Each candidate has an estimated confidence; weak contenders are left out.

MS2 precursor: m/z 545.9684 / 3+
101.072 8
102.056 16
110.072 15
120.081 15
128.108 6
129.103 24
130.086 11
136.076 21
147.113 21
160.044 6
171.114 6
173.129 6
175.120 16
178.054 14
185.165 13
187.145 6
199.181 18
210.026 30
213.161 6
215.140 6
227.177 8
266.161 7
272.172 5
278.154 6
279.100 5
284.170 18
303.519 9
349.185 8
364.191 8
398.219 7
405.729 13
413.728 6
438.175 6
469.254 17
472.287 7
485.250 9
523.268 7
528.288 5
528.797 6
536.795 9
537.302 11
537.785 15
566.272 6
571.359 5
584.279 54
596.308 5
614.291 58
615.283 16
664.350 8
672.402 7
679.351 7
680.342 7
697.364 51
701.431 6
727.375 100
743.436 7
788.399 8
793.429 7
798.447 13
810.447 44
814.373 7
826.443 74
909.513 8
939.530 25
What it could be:
  NRVDELVLIDANHK (99%)
Calculated mass: 1634.8740 Da
Protein: L-lactate dehydrogenase (ldh, A0ABT6TG37)
Position in protein: 26-39
Precursor neutral mass: 1634.883 Da
Identified fragments:
101.072 8 unassigned
102.056 16 imm. E
110.072 15 imm. H
120.081 15 unassigned
128.108 6 unassigned
129.103 24 y1-H2O
130.086 11 y1-NH3
136.076 21 unassigned
147.113 21 y1
160.044 6 unassigned
171.114 6 unassigned
173.129 6 unassigned
175.120 16 unassigned
178.054 14 unassigned
185.165 13 internal LV-CO
187.145 6 unassigned
199.181 18 internal LI-CO
210.026 30 unassigned
213.161 6 internal LV
215.140 6 unassigned
227.177 8 internal LI
266.161 7 y2-H2O
272.172 5 unassigned
278.154 6 unassigned
279.100 5 unassigned
284.170 18 y2
303.519 9 unassigned
349.185 8 y6(2+)
364.191 8 b6(2+)
398.219 7 y3
405.729 13 y7(2+)
413.728 6 b7(2+)
438.175 6 internal DANH
469.254 17 y4
472.287 7 unassigned
485.250 9 b4
523.268 7 unassigned
528.288 5 unassigned
528.797 6 unassigned
536.795 9 unassigned
537.302 11 unassigned
537.785 15 unassigned
566.272 6 y5-H2O
571.359 5 unassigned
584.279 54 y5
596.308 5 unassigned
614.291 58 b5
615.283 16 unassigned
664.350 8 unassigned
672.402 7 unassigned
679.351 7 y6-H2O
680.342 7 y6-NH3
697.364 51 y6
701.431 6 unassigned
727.375 100 b6
743.436 7 unassigned
788.399 8 unassigned
793.429 7 y7-NH3
798.447 13 a7
810.447 44 y7
814.373 7 unassigned
826.443 74 b7
909.513 8 y8
939.530 25 b8

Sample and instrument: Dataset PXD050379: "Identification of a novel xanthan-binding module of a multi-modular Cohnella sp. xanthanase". The sample was obtained from Cohnella sp. Recorded for this sample: strain: 56 VKM B-36720; genome: JAZDQE000000000; material: culture supernatant (secretome); extract: in-gel tryptic digest. The protease used was trypsin. Instrument: Q Exactive HF, HCD.